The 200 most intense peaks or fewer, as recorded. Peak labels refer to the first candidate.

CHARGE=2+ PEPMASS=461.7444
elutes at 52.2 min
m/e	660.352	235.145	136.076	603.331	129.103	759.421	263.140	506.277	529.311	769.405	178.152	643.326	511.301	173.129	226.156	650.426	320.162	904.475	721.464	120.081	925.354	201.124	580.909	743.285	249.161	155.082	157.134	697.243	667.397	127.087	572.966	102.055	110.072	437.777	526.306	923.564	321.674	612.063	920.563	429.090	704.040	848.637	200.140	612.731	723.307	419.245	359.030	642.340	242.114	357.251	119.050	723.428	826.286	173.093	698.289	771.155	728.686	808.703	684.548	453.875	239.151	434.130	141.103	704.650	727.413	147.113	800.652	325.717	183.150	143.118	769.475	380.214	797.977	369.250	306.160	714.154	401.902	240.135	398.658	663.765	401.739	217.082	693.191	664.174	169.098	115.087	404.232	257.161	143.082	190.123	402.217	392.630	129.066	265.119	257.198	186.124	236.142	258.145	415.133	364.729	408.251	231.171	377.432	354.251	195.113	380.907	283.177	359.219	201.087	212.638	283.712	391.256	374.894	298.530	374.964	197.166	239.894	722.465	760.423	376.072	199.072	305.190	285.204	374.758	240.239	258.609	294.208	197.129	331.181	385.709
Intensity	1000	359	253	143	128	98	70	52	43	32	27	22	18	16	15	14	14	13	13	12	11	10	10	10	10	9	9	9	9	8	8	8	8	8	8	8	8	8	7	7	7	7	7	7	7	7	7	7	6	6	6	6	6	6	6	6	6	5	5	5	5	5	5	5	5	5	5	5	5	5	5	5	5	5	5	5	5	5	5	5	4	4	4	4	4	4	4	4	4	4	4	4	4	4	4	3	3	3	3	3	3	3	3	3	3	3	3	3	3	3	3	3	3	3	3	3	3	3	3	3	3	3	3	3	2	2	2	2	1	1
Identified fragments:
- 306.160: y2
- 419.245: y3
- 506.277: y4
- 603.331: y5
- 660.352: y6
- 759.421: y7
- 380.214: y7++
- 263.140: b2
- 320.162: b3
- 402.217: y3-NH3
- 642.340: y6-H2O
- 643.326: y6-NH3
- 321.674: y6-H2O++
- 235.145: a2
- 127.087: internal GP-CO
- 155.082: internal GP
- 173.129: internal SL-CO
- 201.124: internal SL
- 242.114: internal GPS
- 136.076: immonium Y
- 760.423: y7 isotope
Peptide matches: {"YVGPSLRM": "high, 99%"}
Monoisotopic mass: 921.4742 Da | Precursor error: +0.0 ppm | Bond coverage: 6 of 7 | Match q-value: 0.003 | Order taken from the database: R7-M8

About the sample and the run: The sample derives from Homo sapiens. Experimental condition: strain: ECN90 beta-cell line; material: pancreatic beta cells; treatment: interferon-alpha; fraction: even HPLC fractions pool. Protease digestion: not performed. Acquisition was done on Q Exactive HF.